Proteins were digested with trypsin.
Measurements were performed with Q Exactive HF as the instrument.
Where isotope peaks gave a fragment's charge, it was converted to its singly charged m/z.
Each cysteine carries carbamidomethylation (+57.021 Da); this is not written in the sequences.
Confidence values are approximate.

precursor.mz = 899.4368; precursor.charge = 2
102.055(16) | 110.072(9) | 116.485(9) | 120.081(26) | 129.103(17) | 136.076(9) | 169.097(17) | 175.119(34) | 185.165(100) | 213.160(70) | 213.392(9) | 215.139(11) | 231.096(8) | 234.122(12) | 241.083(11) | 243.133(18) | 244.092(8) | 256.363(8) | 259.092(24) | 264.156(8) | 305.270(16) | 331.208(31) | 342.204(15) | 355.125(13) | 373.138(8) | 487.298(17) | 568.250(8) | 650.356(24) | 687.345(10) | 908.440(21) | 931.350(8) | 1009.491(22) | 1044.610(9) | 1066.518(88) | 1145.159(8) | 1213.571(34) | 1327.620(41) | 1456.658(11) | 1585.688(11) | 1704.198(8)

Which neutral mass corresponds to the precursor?
1796.859 Da, which is the difference m/z − 1.00728 multiplied by 2.

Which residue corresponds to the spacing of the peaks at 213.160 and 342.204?
It works out to 129.044, which fits glutamate (E) (residue mass 129.043).

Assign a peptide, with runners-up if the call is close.
VLEENFGTEEYGVGVR
ID confidence: 99%
Close rivals: -

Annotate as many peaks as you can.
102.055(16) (imm E) | 110.072(9) (unassigned) | 116.485(9) (unassigned) | 120.081(26) (imm F) | 129.103(17) (unassigned) | 136.076(9) (imm Y) | 169.097(17) (unassigned) | 175.119(34) (y1) | 185.165(100) (a2) | 213.160(70) (b2) | 213.392(9) (unassigned) | 215.139(11) (LE-CO internal) | 231.096(8) (TE internal) | 234.122(12) (unassigned) | 241.083(11) (EE-H2O internal) | 243.133(18) (LE internal) | 244.092(8) (EN internal) | 256.363(8) (unassigned) | 259.092(24) (EE internal) | 264.156(8) (unassigned) | 305.270(16) (unassigned) | 331.208(31) (y3) | 342.204(15) (b3) | 355.125(13) (unassigned) | 373.138(8) (unassigned) | 487.298(17) (y5) | 568.250(8) (b5-NH3) | 650.356(24) (y6) | 687.345(10) (unassigned) | 908.440(21) (y8) | 931.350(8) (unassigned) | 1009.491(22) (y9) | 1044.610(9) (unassigned) | 1066.518(88) (y10) | 1145.159(8) (unassigned) | 1213.571(34) (y11) | 1327.620(41) (y12) | 1456.658(11) (y13) | 1585.688(11) (y14) | 1704.198(8) (unassigned)

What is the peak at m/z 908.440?
The peak at m/z 908.440 belongs to y8, i.e. the last 8 residues (EEYGVGVR), charge 1+.

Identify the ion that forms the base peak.
Ion: a2. m/z: 185.165. Corresponds to the first 2 residues (VL), charge 1+, minus CO.